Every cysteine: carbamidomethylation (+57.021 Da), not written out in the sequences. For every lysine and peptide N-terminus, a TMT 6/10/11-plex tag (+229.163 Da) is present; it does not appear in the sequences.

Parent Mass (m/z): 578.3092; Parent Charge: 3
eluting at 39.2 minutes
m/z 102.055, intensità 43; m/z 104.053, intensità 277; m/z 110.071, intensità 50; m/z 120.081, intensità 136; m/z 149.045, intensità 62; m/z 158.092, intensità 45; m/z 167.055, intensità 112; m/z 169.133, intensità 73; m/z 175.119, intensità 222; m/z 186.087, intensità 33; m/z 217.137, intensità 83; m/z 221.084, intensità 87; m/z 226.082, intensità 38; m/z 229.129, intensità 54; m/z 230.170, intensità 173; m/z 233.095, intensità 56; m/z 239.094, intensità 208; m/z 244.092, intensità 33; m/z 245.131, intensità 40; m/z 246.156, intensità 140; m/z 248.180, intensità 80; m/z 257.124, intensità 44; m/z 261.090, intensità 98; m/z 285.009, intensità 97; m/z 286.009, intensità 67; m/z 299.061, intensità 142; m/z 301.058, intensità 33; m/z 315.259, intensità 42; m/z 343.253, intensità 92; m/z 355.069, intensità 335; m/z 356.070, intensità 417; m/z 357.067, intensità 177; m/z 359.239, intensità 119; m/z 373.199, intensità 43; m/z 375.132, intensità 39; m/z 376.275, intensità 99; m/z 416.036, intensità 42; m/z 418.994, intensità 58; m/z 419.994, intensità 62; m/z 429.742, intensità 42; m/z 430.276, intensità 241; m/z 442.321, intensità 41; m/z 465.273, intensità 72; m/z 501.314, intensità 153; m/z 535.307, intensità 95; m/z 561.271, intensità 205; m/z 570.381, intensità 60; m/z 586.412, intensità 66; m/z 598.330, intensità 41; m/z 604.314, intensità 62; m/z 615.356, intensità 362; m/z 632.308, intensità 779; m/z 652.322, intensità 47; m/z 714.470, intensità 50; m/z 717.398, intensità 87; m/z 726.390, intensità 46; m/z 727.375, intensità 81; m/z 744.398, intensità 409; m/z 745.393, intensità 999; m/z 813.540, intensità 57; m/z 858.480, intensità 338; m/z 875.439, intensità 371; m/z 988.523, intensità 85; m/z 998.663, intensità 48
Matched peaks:
mz,ion
175.119,y1
246.156,y2
359.239,y3
430.276,y4
501.314,y5
615.356,y6
744.398,y7
875.439,y8
988.523,y9
561.271,b3
632.308,b4
745.393,b5
858.480,b6
158.092,y1-NH3
229.129,y2-NH3
598.330,y6-NH3
726.390,y7-H2O
727.375,b5-H2O
604.314,a4
717.398,a5
186.087,internal NA
217.137,internal LM-CO
226.082,internal EN-H2O
233.095,internal ME-CO
244.092,internal EN
245.131,internal LM
257.124,internal NAA
261.090,internal ME
375.132,internal MEN
102.055,imm(E)
104.053,imm(M)
230.170,intact tag
Top candidate: DSEALLMENAAIAR
Confidence in the match: 99%
Also possible: none
Mods: only the fixed ones
Chemical formula: C70[13C]4H126N19[15N]O25S
Calculated monoisotopic mass: 1731.9028 Da
Mass error: +1.7 ppm
Share of listed intensity explained: 65%
Bond coverage: 11 of 13
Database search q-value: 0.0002
From protein: DUF2156 domain-containing protein (DQK91_00565, A0A6P1ZKI3)
Further peaks fit a co-eluting peptide: IVGAPLK [z=2] - y1 376.275, b2 442.321, b4 570.381, y3 586.412, y5 714.470, y6 813.540

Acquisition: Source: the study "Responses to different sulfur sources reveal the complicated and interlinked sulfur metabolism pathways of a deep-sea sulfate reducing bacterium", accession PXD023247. The biological source of the sample is Oceanidesulfovibrio marinus. Recorded for this sample: run type: fraction series; strain: CS1; material: cells. Protease for the digest: trypsin. Precursors were fragmented using HCD; instrument: Q Exactive Plus.